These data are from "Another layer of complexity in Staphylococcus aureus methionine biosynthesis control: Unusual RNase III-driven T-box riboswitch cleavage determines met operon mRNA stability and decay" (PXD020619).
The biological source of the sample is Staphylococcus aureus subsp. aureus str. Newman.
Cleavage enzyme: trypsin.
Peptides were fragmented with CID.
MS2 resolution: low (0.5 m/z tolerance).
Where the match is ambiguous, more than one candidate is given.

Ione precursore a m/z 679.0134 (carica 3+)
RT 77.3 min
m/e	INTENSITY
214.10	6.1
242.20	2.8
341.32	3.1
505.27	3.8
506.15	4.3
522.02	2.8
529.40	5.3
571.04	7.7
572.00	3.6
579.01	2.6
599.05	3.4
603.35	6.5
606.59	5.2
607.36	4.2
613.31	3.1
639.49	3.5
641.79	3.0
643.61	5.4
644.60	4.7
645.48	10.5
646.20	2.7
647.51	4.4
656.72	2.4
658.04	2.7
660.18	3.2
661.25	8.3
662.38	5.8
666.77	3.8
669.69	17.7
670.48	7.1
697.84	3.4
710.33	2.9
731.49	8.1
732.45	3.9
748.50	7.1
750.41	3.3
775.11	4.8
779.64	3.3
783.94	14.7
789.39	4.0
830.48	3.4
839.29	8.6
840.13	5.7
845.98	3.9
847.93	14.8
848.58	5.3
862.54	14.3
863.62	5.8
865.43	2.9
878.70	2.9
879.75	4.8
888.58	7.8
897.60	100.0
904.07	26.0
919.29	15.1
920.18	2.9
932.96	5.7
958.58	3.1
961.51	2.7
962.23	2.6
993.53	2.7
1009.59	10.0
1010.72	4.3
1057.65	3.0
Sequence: [Carbamidomethyl]-AIVQATTHYQDYELIGR
Assignment confidence: moderate, 70%
Close rivals: none of these (very low, 30%)
Neutral mass: 2034.018 Da
Annotated peaks: 750.41 = y6, 865.43 = y7 +D, 993.53 = y8 +Q, 579.01 = y9 2+ +Y, 647.51 = y10 2+ +H, 697.84 = y11 2+ +T, 748.50 = y12 2+ +T, 783.94 = y13 2+ +A, 847.93 = y14 2+ +Q, 897.60 = y15 2+ +V, 242.20 = b2 +[Carbamidomethyl]-AI, 341.32 = b3 +V, 789.39 = b13 2+, 845.98 = b14 2+ +L, 862.54 = b8-NH3, 839.29 = y14-H2O 2+ or y14-NH3 2+, 863.62 = b8-NH3 M+1